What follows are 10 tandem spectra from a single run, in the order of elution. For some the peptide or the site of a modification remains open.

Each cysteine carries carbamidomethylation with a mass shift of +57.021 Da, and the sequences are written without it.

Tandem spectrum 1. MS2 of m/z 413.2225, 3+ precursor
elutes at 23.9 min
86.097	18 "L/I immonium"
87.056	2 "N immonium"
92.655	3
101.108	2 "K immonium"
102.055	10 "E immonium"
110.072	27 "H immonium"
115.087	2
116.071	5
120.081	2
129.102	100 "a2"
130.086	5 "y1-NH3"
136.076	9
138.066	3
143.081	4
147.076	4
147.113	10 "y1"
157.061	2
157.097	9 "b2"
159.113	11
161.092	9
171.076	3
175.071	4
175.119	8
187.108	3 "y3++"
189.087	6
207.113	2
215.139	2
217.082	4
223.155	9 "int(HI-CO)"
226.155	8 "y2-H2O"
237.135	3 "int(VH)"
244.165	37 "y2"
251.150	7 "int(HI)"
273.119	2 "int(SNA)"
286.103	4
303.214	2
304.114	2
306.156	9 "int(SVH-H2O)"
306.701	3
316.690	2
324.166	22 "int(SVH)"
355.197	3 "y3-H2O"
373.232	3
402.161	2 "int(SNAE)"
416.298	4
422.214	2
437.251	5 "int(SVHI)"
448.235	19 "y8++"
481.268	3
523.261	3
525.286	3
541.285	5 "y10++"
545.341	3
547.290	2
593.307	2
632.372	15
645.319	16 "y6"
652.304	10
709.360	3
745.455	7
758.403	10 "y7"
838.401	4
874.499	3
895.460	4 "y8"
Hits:
* GVSVHISNAEPK [near certain, 99%]
Chemical formula: C53H88N16O18; Calculated mass: 1236.6463 Da; Precursor neutral mass: 1236.646 Da

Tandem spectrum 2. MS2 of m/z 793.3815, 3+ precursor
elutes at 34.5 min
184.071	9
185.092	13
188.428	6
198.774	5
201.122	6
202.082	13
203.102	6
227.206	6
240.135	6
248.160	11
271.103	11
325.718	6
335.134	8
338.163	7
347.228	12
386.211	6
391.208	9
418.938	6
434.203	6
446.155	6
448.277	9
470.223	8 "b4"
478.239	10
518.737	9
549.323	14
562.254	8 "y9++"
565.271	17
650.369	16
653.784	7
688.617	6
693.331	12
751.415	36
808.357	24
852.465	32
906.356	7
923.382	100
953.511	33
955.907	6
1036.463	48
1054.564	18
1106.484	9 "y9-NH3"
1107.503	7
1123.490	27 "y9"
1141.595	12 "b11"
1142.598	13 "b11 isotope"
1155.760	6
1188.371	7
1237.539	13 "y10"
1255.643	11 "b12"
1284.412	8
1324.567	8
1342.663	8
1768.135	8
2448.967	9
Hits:
* (-17.03)-QRAMSVASILTNTMEELEESR [toss-up, 60%]
Precursor neutral mass: 2377.123 Da

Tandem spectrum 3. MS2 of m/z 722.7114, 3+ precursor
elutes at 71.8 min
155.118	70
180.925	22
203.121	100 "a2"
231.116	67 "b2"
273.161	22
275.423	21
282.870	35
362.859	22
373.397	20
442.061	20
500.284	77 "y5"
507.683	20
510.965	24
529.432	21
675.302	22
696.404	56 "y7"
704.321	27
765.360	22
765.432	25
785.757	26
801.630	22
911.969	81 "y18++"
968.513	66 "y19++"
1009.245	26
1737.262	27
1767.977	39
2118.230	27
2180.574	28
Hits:
* VMISGDAVLRPDTDPVPAGQK [toss-up, 60%]
Precursor neutral mass: 2165.112 Da

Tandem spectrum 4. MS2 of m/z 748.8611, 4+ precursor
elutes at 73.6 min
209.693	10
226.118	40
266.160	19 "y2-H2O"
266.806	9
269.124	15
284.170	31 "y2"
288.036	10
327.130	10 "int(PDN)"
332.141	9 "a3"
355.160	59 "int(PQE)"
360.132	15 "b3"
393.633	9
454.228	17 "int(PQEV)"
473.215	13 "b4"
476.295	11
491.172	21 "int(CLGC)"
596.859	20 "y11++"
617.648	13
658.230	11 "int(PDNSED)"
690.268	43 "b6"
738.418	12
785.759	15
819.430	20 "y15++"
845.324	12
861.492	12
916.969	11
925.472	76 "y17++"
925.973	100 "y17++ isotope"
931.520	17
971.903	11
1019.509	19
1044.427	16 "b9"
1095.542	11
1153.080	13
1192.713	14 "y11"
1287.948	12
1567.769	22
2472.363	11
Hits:
* AQCLGCPQEVPDNSEDLRGPLTASIHK [very likely, 90%]
Chemical formula: C124H202N38O44S2; Calculated mass: 2991.4179 Da; Precursor neutral mass: 2991.415 Da

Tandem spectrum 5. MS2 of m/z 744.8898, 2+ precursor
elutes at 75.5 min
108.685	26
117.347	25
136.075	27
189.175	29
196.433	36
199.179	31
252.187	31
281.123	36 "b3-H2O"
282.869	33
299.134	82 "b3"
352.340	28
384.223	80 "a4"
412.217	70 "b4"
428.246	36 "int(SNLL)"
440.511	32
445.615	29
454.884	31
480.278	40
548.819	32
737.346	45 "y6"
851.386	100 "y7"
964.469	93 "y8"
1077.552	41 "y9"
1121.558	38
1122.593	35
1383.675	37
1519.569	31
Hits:
* PSNLLINTTCDLK [very likely, 90%]
Chemical formula: C63H109N17O22S; Calculated mass: 1487.7654 Da; Precursor neutral mass: 1487.765 Da

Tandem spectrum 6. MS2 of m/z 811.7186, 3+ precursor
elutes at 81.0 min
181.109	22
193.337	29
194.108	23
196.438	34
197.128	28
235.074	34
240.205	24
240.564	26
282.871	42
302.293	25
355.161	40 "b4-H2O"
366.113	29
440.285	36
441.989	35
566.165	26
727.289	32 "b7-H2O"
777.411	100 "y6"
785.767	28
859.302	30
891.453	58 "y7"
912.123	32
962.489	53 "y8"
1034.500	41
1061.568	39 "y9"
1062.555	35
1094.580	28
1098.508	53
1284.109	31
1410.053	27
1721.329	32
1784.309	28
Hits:
* AAETEDQPTDSQVVANPEQYIK [toss-up, 60%]
Precursor neutral mass: 2432.134 Da

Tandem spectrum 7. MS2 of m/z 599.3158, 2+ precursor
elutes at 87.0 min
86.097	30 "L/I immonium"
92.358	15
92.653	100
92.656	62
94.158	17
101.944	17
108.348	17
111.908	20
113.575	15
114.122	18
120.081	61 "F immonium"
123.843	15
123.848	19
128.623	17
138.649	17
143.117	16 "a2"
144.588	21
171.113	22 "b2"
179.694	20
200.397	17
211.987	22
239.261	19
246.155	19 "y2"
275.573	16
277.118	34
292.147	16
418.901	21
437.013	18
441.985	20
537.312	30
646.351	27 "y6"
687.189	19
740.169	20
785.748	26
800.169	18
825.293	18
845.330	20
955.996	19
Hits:
* VAFYAALTDAR [very likely, 90%]
Chemical formula: C55H84N14O16; Calculated mass: 1196.6190 Da; Precursor neutral mass: 1196.617 Da

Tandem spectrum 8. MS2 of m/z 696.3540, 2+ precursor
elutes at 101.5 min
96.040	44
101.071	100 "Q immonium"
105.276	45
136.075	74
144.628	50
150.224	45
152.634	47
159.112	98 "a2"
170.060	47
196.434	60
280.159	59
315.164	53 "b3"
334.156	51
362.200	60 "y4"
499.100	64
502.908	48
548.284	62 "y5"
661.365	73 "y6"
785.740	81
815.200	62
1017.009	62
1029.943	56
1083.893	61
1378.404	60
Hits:
* SVQMDGLLWGASK [very likely, 90%]
Chemical formula: C61H98N16O19S; Calculated mass: 1390.6915 Da; Precursor neutral mass: 1390.693 Da

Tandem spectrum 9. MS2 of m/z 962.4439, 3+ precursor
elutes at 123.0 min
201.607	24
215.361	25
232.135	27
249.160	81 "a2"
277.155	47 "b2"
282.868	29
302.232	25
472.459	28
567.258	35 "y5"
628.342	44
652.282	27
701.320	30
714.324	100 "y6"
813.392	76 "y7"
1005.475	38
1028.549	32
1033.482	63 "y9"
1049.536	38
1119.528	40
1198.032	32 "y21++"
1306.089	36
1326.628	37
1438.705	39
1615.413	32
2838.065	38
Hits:
* YLTLNAQRPDGMFTEDGYVFSSSMR [very likely, 90%]
Chemical formula: C126H189N33O41S2; Calculated mass: 2884.3160 Da; Precursor neutral mass: 2884.310 Da

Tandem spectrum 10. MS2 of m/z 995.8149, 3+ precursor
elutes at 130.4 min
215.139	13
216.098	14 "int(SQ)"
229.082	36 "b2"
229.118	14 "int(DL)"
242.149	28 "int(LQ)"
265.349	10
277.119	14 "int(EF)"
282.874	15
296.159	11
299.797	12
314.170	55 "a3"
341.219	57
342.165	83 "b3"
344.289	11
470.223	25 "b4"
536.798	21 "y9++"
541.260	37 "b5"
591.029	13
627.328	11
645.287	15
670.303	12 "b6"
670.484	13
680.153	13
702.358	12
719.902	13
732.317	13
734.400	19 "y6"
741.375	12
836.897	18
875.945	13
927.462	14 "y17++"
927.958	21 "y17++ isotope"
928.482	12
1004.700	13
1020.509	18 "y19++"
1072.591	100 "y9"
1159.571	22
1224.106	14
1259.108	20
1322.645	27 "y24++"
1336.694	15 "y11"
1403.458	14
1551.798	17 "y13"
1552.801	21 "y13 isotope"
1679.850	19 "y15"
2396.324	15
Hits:
* (+42.01)-ADLQAEFESVSSGASQTYPIQCSALRK [very likely, 90%]
Chemical formula: C127H201N35O46S; Calculated mass: 2984.4186 Da; Precursor neutral mass: 2984.423 Da

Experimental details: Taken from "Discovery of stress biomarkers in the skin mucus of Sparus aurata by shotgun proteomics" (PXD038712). The sample is from Sparus aurata. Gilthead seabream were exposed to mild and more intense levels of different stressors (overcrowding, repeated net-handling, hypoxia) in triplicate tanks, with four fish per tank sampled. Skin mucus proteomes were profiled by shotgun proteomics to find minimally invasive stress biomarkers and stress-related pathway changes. Conditions of this sample: material: skin mucus; treatment: hypoxia. Peptides were generated by digestion with trypsin. Which instrument? Q Exactive.